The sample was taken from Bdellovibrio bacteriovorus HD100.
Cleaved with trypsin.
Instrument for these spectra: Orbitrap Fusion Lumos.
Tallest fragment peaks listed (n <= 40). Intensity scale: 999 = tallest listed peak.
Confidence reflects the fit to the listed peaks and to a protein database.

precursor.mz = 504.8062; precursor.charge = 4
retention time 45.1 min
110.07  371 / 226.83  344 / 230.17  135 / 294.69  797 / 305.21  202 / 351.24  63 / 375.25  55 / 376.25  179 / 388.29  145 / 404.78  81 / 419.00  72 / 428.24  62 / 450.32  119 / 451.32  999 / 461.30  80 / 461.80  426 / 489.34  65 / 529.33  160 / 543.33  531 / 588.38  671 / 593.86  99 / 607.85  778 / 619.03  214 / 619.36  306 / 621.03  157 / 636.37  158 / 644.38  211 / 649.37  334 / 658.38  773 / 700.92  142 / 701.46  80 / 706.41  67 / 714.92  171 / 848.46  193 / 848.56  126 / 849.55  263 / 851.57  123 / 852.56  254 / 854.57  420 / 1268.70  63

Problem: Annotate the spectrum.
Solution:
451.32 → y1
588.38 → y2
294.69 → y2^2
701.46 → y3
351.24 → y3^2
376.25 → b1
404.78 → b2^2
461.80 → b4^2
543.33 → b5^2
607.85 → b6^2
658.38 → b7^2
714.92 → b8^2
649.37 → b7-H2O^2
706.41 → b8-NH3^2
110.07 → imm(H)
305.21 → cleaved tag

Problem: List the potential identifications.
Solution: {"(+304.21)-AK(+304.21)GGYETLHK(+304.21)": "99%"}

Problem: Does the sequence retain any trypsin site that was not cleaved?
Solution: Yes: after K2 (1 in all).

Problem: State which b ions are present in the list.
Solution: b1, b2, b4, b5, b6, b7 and b8.